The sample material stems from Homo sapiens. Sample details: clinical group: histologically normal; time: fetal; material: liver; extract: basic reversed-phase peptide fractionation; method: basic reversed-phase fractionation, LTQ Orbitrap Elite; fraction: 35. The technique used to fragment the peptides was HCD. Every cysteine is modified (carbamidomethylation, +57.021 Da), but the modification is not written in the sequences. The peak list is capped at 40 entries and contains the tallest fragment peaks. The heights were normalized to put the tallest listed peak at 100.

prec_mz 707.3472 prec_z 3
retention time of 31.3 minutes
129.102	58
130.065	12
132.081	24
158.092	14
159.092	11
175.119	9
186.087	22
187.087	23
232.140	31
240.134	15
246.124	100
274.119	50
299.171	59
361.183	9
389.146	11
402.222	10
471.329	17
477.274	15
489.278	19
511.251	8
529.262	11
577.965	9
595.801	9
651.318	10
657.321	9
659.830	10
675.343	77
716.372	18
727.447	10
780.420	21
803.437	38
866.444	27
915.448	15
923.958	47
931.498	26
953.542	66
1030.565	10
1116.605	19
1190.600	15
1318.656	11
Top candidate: SWDGDKLQCVQKGEKEGR, 0.99
Modified residues: only the fixed ones
Mass error: +3.8 ppm
From protein: Retinol-binding protein 1 (RBP1, P09455)
Residues: 88-105
Precursor neutral mass: 2119.020 Da
Ions assigned: [(158.092, "y1-NH3"), (159.092, "Imm-W"), (175.119, "y1"), (232.140, "y2"), (246.124, "a2"), (274.119, "b2"), (361.183, "y3"), (389.146, "b3"), (402.222, "y7++"), (489.278, "y4"), (577.965, "y15+++"), (595.801, "y10++"), (651.318, "y11-NH3++"), (659.830, "y11++"), (675.343, "y6"), (716.372, "y12++"), (780.420, "y13++"), (803.437, "y7"), (866.444, "y15++"), (915.448, "y16-NH3++"), (923.958, "y16++"), (931.498, "y8"), (1030.565, "y9"), (1190.600, "y10"), (1318.656, "y11")]